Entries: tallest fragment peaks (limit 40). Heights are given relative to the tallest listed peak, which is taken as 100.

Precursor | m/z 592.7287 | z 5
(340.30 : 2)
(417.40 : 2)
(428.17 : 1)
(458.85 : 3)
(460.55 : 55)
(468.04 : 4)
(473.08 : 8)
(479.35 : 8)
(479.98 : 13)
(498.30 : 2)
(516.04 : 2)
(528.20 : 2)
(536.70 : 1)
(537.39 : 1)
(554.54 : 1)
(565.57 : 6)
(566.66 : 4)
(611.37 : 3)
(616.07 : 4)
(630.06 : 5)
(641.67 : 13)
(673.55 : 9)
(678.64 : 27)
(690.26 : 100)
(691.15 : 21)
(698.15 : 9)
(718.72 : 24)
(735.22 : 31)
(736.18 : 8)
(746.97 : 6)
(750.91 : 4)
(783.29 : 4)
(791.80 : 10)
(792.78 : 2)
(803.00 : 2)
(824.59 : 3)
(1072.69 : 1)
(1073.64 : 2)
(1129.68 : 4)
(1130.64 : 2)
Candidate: GPALAEH[Carbamidomethyl]PGELPELLPPIHPGLLHLER - very low, 10% or GPALAEHPGE[Carbamidomethyl]LPELLPPIHPGLLHLER - very low, 10% or GPALAE[Carbamidomethyl]HPGELPELLPPIHPGLLHLER - very low, 10% or GPALAEHPGELPE[Carbamidomethyl]LLPPIHPGLLHLER - very low, 5% or other - moderate, 65%
The doubt is over which residue is modified.
Precursor neutral mass: 2958.607 Da
Ion assignments for the leading candidate:
690.26  y(12)++
735.22  b(14)++
678.64  b(13)++
641.67  y(11)++
791.80  b(15)++
565.57  b(11)++
1129.68  b(11)+
468.04  y(8)++
611.37  y(16)+++
417.40  y(3)+
498.30  y(13)+++
1130.64  b(11)+ iso1

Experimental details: Species of origin: Homo sapiens. Recorded for this sample: strain: MDA-MB-231; material: cells; extract: avidin pulldown of biotinylated proteins. The proteins were cleaved with trypsin. The mass spectrometer used for acquisition was LTQ Orbitrap Velos. The fragment scans are low resolution (about ±0.5 m/z).